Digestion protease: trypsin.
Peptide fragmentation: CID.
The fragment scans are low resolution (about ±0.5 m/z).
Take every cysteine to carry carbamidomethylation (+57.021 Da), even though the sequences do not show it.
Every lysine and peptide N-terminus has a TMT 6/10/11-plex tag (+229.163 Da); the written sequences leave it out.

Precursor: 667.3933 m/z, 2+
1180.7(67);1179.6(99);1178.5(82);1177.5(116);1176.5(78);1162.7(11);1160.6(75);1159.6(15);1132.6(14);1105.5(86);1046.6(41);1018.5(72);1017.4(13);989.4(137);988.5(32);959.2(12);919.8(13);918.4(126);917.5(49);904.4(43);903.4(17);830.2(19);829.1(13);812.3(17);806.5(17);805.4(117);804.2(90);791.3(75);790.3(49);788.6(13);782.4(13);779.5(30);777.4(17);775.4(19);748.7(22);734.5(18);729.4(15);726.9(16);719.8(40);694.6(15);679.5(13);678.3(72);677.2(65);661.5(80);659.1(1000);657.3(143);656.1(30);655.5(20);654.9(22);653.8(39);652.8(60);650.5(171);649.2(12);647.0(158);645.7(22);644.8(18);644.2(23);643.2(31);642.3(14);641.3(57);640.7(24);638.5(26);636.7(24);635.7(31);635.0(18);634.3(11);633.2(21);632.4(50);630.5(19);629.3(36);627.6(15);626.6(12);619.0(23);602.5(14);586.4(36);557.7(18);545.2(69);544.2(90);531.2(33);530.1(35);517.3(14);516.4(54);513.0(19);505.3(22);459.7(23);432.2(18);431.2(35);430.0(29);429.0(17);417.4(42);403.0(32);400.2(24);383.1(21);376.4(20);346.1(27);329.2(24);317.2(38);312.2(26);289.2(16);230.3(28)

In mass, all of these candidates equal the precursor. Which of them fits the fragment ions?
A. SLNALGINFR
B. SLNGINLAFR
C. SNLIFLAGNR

Best fit: C

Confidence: secure
Peak labels: 317.2 is b1; 346.1 is y3; 431.2 is b2; 530.1 is y5; 544.2 is b3; 629.3 is a4; 657.3 is b4; 677.2 is y6; 790.3 is y7; 804.2 is b5; 917.5 is b6; 988.5 is b7